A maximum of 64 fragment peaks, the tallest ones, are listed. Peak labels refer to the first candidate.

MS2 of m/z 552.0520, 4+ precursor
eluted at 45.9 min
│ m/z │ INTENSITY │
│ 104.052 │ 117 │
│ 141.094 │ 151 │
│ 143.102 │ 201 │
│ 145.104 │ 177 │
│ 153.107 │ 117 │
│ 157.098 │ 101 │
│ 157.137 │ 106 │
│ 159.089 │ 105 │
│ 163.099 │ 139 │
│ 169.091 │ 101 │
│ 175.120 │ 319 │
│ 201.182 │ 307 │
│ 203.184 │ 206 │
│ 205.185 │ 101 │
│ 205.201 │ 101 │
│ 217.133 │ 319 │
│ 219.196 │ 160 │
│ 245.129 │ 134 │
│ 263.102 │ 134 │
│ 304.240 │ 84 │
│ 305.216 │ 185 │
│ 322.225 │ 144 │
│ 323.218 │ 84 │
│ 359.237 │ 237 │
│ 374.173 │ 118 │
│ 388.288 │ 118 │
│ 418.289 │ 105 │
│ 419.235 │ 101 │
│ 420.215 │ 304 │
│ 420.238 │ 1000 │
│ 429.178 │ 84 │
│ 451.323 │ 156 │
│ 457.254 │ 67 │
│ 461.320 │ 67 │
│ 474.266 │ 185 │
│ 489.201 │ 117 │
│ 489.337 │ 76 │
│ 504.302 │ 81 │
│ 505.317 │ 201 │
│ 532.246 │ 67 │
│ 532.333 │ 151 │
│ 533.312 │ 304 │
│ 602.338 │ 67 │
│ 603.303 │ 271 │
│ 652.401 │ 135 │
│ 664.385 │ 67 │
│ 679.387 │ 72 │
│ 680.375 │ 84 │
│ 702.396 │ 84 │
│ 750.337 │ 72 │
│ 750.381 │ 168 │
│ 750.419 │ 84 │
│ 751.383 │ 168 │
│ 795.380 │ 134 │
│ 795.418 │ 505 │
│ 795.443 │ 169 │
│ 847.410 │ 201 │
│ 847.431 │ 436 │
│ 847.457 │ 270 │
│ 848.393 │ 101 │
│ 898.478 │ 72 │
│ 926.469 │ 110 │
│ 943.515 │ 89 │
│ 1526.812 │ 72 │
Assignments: 175.120 y1 | 359.237 y3 | 474.266 y4 | 603.303 y5 | 750.381 y6 | 847.431 y7 | 420.238 b1 | 795.418 b4 | 926.469 b5 | 652.401 a3 | 374.173 int. PFE | 489.201 int. PFED | 104.052 imm(M)
Best candidate: [iTRAQ8plex]-DLFDMK[iTRAQ8plex]PFEDALR
Confidence: 0.99
Modifications: an iTRAQ 8-plex tag on the N-terminus and an iTRAQ 8-plex tag on K6 | Formula: C86[13C]14H157N23[15N]2O28S | Precursor mass error: +1.3 ppm | Cleavages seen: 9 of 12 | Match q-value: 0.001 | Order not shown by the fragments: L2-D4, A11-L12

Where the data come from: The sample is from Felis catus. Sample conditions: time: 7 days post-infection. Protease: trypsin. The mass spectrometer used for acquisition was TripleTOF 5600.